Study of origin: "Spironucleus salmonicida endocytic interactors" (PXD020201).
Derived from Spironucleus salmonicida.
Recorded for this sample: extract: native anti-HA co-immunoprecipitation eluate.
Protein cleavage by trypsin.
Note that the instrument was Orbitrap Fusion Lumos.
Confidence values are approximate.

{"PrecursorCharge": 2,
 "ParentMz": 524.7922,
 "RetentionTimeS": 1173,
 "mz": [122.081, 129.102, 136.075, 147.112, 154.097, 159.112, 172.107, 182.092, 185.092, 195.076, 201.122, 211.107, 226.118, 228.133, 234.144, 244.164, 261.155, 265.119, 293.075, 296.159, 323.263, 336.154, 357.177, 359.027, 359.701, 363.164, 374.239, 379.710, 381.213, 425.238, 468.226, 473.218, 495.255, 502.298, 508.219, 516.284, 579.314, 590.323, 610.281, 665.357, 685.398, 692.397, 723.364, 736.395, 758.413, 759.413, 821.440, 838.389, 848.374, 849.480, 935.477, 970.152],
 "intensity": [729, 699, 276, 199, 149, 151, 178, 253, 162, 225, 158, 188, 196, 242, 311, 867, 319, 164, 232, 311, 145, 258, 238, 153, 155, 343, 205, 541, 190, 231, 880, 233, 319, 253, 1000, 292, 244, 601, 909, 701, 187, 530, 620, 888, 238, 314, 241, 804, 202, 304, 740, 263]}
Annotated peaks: 147.112 (y1+ +K) | 261.155 (y2+ +N) | 374.239 (y3+ +I) | 502.298 (y4+ +Q) | 665.357 (y5+ +Y) | 736.395 (y6+ +A) | 849.480 (y7+ +I) | 425.238 (y7++) | 129.102 (y1-H2O+) | 182.092 (b2-H2O+) | 296.159 (b3-NH3+) | 172.107 (a2+) | 516.284 (precursor-NH3++) | 363.164 (internal-AYQ) | 136.075 (immonium Y)
Interpretation: QAIAYQINK - very strong, 99%
Share of listed intensity explained: 28%
Bond coverage: 7 of 8
Protein match: Annexin (SS50377_24251, A0A9P8RZ75)
Location: 253-261
Organism: Spironucleus salmonicida